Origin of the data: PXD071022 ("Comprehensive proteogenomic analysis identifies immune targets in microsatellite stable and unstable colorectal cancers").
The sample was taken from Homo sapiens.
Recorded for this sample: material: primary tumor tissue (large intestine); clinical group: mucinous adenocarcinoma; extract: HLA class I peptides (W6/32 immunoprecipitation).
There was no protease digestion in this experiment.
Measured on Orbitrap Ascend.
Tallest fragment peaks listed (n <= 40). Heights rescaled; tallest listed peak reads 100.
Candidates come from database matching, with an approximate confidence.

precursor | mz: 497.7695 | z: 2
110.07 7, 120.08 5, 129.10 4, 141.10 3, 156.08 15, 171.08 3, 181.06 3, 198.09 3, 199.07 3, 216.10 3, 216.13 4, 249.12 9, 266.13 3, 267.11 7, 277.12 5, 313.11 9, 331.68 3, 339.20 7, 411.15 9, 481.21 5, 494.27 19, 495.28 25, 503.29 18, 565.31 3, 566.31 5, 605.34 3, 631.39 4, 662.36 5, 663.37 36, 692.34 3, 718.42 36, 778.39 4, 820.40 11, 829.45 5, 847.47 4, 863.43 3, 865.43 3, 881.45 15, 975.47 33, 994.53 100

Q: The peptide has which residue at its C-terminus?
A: The residue is leucine or isoleucine (L/I).

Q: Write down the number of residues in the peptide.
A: Number of residues: 9.

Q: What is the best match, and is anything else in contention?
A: FESKGTGRI, 99%

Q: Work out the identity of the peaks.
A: 994.53: p | 718.42: y7 | 503.29: y5 | 249.12: a2 | 829.45: y8-H2O | 120.08: F immonium | 277.12: b2 | 631.39: y6 | 847.47: y8 | 216.10: int GTG | 863.43: b8 | 198.09: int GTG-H2O

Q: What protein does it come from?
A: Transmembrane emp24 domain-containing protein 10 (TMED10, P49755), residues 109 to 117.

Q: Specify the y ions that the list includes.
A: y5, y6, y7 and y8.

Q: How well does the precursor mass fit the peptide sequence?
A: +0.1 ppm, based on a calculated m/z of 497.7694.